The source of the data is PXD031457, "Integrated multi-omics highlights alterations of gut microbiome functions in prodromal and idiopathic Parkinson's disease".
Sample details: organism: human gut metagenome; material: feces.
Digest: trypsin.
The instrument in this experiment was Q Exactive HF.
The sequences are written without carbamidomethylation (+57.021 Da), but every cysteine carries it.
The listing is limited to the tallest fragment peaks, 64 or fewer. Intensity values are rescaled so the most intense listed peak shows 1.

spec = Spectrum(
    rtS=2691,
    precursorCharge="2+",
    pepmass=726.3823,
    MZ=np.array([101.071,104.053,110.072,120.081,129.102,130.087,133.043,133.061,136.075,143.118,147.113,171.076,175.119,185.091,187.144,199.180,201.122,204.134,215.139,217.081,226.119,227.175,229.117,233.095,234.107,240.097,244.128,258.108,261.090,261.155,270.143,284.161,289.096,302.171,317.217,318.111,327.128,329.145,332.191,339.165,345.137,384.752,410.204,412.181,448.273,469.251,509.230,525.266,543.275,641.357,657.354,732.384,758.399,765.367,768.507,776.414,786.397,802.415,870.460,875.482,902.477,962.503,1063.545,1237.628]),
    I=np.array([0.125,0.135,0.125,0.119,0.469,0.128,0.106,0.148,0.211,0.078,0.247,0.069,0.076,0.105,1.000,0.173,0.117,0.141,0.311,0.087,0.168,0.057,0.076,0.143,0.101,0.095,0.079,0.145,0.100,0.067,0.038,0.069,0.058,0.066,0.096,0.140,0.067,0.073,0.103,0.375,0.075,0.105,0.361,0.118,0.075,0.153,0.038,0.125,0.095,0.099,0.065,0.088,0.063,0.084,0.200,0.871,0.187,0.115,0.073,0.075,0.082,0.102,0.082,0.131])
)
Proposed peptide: TISSTSVPSGSTISK
Match probability: 99%
Next best: nothing close
Modifications: none
Chemical formula: C60H106N16O25
Precursor neutral mass: 1450.750 Da
Termini: one end was not made by the enzyme
What each peak is: {"187.144": "a2+", "776.414": "y8+", "129.102": "y1-H2O+", "215.139": "b2+", "147.113": "y1+", "1237.628": "y13+", "130.087": "y1-NH3+", "962.503": "y10+", "543.275": "int(PSGSTI)", "448.273": "y4+", "875.482": "y9+", "329.145": "int(PSGS)", "284.161": "b3-H2O+", "302.171": "b3+", "758.399": "y8-H2O+"}